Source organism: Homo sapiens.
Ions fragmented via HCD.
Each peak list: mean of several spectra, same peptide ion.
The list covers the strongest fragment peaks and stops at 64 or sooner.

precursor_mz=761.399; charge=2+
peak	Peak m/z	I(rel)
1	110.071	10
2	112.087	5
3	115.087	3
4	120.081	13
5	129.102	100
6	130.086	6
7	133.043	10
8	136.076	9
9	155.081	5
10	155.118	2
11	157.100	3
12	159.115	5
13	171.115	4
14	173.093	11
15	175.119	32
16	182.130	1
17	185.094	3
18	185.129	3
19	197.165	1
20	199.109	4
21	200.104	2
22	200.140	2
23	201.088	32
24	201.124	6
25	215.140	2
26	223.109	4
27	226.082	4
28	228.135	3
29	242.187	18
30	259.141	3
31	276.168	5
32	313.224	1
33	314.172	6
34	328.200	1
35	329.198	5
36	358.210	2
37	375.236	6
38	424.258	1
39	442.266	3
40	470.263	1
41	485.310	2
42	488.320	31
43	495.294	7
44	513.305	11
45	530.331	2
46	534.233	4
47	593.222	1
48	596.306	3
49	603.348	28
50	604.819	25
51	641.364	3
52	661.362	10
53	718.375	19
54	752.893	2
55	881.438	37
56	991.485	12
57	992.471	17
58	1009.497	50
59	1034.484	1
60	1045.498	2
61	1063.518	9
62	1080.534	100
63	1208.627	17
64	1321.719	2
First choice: AEIKAQYDDIVTR
Probability: 99%
Modified residues: none | Chemical formula: C66H108N18O23 | Calculated mass: 1520.7835 Da | Cleavages seen: 11 of 12 | Residues whose order the peaks leave open: A1-E2
Annotation: imm R-17 = 112.087; imm Y = 136.076; a2 = 173.093; y1 = 175.119; internal AQ = 200.104; internal KA = 200.140; b2 = 201.088; internal VT = 201.124; internal IK = 242.187; y2-17 = 259.141; y2 = 276.168; internal IKA = 313.224; b3 = 314.172; internal KAQ = 328.200; y3-17 = 358.210; y3 = 375.236; b4-18 = 424.258; b4 = 442.266; a5 = 485.310; y4 = 488.320; b5-18 = 495.294; b5 = 513.305; y10-17^2+ = 596.306; y5 = 603.348; y10^2+ = 604.819; b6 = 641.364; y11^2+ = 661.362; y6 = 718.375; parent-17^2+ = 752.893; y7 = 881.438; y8-18 = 991.485; y8-17 = 992.471; y8 = 1009.497; b9 = 1034.484; y9-17 = 1063.518; y9 = 1080.534; y10 = 1208.627; y11 = 1321.719